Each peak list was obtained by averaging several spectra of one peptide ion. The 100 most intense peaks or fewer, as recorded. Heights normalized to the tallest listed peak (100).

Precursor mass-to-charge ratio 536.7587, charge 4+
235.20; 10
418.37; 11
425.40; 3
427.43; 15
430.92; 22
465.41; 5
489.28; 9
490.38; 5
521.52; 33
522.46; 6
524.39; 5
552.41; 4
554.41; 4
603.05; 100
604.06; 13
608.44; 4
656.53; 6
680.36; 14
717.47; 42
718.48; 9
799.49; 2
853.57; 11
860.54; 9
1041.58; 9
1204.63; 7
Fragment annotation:
853.57 → y7+
427.43 → y7++
1041.58 → y9+ +ST
521.52 → y9++
1204.63 → y10+ +Y
603.05 → y10++
489.28 → y12+++ +FI
680.36 → b6+
465.41 → y4-NH3+
799.49 → a7+
Best hit: DC[+57.0215]LYGAFIYSTHPHAHVR - probable, 90%
Modifications: carbamidomethylation on C2 | Chemical formula: C97H138N28O26S | Theoretical neutral mass: 2143.0058 Da | Matched intensity: 57% | Bond coverage: 4 of 17 | Protein: Indole-3-acetaldehyde oxidase (AO1, O23887) | Taxon: Zea mays | Order not shown by the fragments: D1-A6, F7-I8, S10-T11, H12-R18

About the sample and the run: The biological source of the sample is Zea mays. Fragmentation used: HCD. Fragment tolerance: 0.5 m/z.